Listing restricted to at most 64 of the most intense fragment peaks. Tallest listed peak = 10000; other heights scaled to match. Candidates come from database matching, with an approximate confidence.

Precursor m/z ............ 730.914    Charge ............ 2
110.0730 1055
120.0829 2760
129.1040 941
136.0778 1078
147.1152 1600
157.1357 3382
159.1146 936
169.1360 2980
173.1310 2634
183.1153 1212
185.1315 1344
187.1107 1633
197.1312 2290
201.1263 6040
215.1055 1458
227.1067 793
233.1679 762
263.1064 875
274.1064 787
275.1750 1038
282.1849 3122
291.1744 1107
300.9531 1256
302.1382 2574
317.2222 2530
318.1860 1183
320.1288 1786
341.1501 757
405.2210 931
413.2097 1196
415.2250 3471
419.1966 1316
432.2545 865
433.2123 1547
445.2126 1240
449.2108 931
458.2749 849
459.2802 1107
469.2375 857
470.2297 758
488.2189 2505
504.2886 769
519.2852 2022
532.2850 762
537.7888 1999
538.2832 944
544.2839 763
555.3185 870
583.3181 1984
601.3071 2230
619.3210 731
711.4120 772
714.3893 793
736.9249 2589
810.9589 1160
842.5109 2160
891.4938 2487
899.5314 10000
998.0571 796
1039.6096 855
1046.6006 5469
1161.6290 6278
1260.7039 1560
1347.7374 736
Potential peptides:
#1 LSVDFGIPLSDGIK	0.99
Mods: none
Chemical formula: C67H109N15O21
Theoretical neutral mass: 1459.7922 Da
Share of listed intensity explained: 66%
Bond coverage: 10 of 13
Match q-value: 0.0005
Protein's organism: Carnobacterium divergens
Matched peaks:
110.0730 1055 (n/a)
120.0829 2760 (F immonium)
129.1040 941 (y1-H2O+)
136.0778 1078 (n/a)
147.1152 1600 (y1+)
157.1357 3382 (n/a)
159.1146 936 (internal SV-CO)
169.1360 2980 (n/a)
173.1310 2634 (a2+)
183.1153 1212 (b2-H2O+)
185.1315 1344 (n/a)
187.1107 1633 (internal SV)
197.1312 2290 (n/a)
201.1263 6040 (b2+)
215.1055 1458 (internal VD)
227.1067 793 (n/a)
233.1679 762 (n/a)
263.1064 875 (internal DF)
274.1064 787 (n/a)
275.1750 1038 (n/a)
282.1849 3122 (b3-H2O+)
291.1744 1107 (n/a)
300.9531 1256 (n/a)
302.1382 2574 (internal SVD)
317.2222 2530 (y3+)
318.1860 1183 (internal FGI)
320.1288 1786 (internal DFG)
341.1501 757 (n/a)
405.2210 931 (n/a)
413.2097 1196 (internal PLSD)
415.2250 3471 (b4+)
419.1966 1316 (internal VDFG)
432.2545 865 (y4+)
433.2123 1547 (internal DFGI)
445.2126 1240 (n/a)
449.2108 931 (internal SVDF)
458.2749 849 (n/a)
459.2802 1107 (n/a)
469.2375 857 (n/a)
470.2297 758 (internal PLSDG)
488.2189 2505 (n/a)
504.2886 769 (n/a)
519.2852 2022 (y5+)
532.2850 762 (n/a)
537.7888 1999 (n/a)
538.2832 944 (n/a)
544.2839 763 (b5-H2O+)
555.3185 870 (n/a)
583.3181 1984 (internal PLSDGI)
601.3071 2230 (b6-H2O+)
619.3210 731 (b6+)
711.4120 772 (y7-H2O+)
714.3893 793 (b7-H2O+)
736.9249 2589 (n/a)
810.9589 1160 (n/a)
842.5109 2160 (y8+)
891.4938 2487 (n/a)
899.5314 10000 (y9+)
998.0571 796 (n/a)
1039.6096 855 (n/a)
1046.6006 5469 (y10+)
1161.6290 6278 (y11+)
1260.7039 1560 (y12+)
1347.7374 736 (y13+)

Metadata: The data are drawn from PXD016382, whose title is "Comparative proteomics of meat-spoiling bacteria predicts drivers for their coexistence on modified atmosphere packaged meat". Experimental condition: material: bacterial cells; medium: meat simulation medium; time: exponential growth phase. Enzyme used for proteolysis: trypsin. The mass spectrometer used was Q Exactive HF-X, with HCD as the fragmentation method.